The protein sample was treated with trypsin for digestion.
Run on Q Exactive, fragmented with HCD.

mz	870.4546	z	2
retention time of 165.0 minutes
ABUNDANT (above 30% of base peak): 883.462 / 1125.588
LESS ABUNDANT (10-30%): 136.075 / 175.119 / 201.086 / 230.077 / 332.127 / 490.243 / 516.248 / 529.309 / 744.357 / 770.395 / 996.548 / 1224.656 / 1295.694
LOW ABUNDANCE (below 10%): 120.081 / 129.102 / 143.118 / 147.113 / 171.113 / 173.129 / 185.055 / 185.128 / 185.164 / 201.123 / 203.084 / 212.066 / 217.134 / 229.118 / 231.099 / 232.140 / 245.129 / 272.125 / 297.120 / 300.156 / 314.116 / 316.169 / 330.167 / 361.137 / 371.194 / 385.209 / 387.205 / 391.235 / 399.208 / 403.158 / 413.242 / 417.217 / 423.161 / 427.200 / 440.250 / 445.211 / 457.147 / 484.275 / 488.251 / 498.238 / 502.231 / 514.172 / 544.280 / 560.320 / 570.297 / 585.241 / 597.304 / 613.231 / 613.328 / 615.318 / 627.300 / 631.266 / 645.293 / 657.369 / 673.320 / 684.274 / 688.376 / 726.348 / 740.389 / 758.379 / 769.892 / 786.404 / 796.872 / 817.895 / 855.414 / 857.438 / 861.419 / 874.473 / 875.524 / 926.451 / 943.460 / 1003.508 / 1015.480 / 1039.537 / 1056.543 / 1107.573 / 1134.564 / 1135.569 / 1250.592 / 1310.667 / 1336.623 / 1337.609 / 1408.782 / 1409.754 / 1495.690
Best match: EAMLAVEIPEQPGSLR, probability 0.99
Chemical formula: C75H126N20O25S; Calculated monoisotopic mass: 1738.8924 Da; Error: +1.3 ppm; Bonds covered: 11 of 15; Neutral mass: 1738.895 Da; Stretches of unproven order: E1-A2, P12-L15
Peak assignments: 175.119 is y1 | 529.309 is y5 | 657.369 is y6 | 786.404 is y7 | 883.462 is y8 | 996.548 is y9 | 1125.588 is y10 | 1224.656 is y11 | 1295.694 is y12 | 1408.782 is y13 | 201.086 is b2 | 332.127 is b3 | 445.211 is b4 | 516.248 is b5 | 615.318 is b6 | 744.357 is b7 | 857.438 is b8 | 1107.573 is y10-18 | 314.116 is b3-18 | 427.200 is b4-18 | 498.238 is b5-18 | 597.304 is b6-18 | 726.348 is b7-18 | 417.217 is a4 | 488.251 is a5 | 143.118 is AV-28 internal | 171.113 is AV internal | 173.129 is SL-28 internal | 185.128 is LA internal | 201.123 is SL internal | 203.084 is AM internal | 217.134 is ML-28 internal | 229.118 is VE internal | 245.129 is ML internal | 300.156 is AVE internal | 316.169 is AML internal | 387.205 is AMLA internal | 413.242 is LAVE internal